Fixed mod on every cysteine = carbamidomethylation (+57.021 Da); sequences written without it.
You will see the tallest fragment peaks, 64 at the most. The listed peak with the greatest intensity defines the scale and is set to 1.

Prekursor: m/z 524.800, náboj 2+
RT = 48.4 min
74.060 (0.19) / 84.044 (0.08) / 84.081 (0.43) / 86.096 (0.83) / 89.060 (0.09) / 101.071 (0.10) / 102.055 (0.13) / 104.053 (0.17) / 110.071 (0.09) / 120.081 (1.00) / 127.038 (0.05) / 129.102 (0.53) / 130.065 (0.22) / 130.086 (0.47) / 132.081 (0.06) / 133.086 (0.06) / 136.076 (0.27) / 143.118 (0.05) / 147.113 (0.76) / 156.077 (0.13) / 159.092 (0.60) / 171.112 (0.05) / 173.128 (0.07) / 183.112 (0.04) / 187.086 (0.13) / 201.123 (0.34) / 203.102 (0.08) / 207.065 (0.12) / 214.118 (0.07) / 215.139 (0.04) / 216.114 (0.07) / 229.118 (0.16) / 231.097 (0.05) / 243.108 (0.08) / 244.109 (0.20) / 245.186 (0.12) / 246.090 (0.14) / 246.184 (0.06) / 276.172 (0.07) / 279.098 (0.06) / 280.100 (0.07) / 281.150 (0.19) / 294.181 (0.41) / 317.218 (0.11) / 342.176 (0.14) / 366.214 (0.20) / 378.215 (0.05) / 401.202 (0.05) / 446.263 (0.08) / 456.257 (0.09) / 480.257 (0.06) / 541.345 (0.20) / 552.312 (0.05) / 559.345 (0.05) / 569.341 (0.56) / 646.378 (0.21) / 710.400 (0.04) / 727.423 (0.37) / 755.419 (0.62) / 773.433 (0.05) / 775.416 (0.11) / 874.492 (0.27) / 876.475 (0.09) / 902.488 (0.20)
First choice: REIGLWFK
Estimated probability: 85%
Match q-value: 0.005
Matched peaks:
147.113: y1
294.181: y2
480.257: y3
456.257: b4
569.341: b5
755.419: b6
378.215: b6++
902.488: b7
129.102: y1-H2O
130.086: y1-NH3
552.312: b5-NH3
276.172: b5-H2O++
541.345: a5
727.423: a6
874.492: a7
143.118: IG-CO internal
171.112: IG internal
84.044: immonium E-H2O
84.081: immonium K-NH3
86.096: immonium L/I
102.055: immonium E
120.081: immonium F
159.092: immonium W

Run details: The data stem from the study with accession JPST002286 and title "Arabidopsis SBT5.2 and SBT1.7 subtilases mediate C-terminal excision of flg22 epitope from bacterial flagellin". The sample: organism: Arabidopsis thaliana; strain: Columbia; material: leaf apoplastic fluid; genotype: wild type; extract: Lys-C/trypsin digest. Proteins were subjected to digestion with trypsin. Acquired on Q Exactive with HCD.